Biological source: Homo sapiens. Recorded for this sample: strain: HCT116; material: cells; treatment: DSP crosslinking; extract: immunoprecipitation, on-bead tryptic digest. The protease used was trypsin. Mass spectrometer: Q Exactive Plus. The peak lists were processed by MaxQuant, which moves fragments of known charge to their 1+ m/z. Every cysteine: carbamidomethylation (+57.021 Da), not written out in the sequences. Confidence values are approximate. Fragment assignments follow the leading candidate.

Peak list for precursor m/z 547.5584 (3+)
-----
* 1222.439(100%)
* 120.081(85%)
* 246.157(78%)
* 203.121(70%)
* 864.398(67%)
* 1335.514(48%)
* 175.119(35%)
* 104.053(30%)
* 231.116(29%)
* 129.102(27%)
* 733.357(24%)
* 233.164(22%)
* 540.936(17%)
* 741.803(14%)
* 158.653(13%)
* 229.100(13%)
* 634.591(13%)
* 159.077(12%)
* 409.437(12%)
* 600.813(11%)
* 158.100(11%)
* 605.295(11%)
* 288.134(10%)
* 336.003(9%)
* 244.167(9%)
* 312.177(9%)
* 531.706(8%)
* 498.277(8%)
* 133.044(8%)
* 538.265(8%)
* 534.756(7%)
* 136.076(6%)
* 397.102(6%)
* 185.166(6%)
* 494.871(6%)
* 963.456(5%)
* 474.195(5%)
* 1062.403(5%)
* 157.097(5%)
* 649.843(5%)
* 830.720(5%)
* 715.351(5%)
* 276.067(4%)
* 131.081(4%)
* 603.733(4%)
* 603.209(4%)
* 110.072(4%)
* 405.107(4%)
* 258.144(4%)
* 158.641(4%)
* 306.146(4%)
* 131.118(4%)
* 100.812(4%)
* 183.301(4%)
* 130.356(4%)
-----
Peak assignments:
* 175.119 = y1 +R
* 312.177 = y2 +H
* 498.277 = y4 +SV
* 474.195 = y7²⁺ +ECC
* 1062.403 = y8 +D
* 531.706 = y8²⁺
* 1222.439 = y9 +C
* 1335.514 = y10 +L
* 741.803 = y11²⁺ +F
* 494.871 = y11³⁺
* 159.077 = b2 +GT
* 306.146 = b3 +F
* 603.209 = y9-NH3²⁺
* 288.134 = b3-H2O
* 131.081 = a2
* 405.107 = internal CDE
* 110.072 = immonium H
* 120.081 = immonium F
* 133.044 = immonium C(cam)
Candidates, best first:
1. GTFLCDECCSVHR (99%)
PTMs: only the fixed ones
Bonds covered: 8 of 12
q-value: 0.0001
From protein: ARF GTPase-activating protein GIT2 (GIT2, Q14161)
Protein positions: 27-39
Protein's organism: Homo sapiens
Order taken from the database: G1-T2, E7-C9, S10-V11